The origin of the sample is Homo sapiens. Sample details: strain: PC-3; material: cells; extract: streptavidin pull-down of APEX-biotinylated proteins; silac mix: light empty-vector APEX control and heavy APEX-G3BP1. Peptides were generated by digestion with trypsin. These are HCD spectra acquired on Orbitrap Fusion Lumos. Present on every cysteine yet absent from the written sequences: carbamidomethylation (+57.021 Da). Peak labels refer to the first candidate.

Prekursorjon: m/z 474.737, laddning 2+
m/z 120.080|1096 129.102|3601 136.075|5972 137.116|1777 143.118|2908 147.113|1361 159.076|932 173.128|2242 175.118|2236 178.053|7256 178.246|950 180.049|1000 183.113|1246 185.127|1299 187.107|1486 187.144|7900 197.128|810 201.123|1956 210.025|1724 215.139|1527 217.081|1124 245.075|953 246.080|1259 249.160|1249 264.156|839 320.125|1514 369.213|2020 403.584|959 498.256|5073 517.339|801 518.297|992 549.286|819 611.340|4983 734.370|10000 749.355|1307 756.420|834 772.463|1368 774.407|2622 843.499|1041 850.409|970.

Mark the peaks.
185.127 (y_1 +R(+10)), 369.213 (y_3 +SP), 498.256 (y_4 +E), 611.340 (y_5 +L), 774.407 (y_6 +Y), 320.125 (b_3-H2O), 136.075 (imm Y)

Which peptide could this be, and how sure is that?
SSYLESPR(+10)
Posterior probability: 0.99
Alternative assignments: none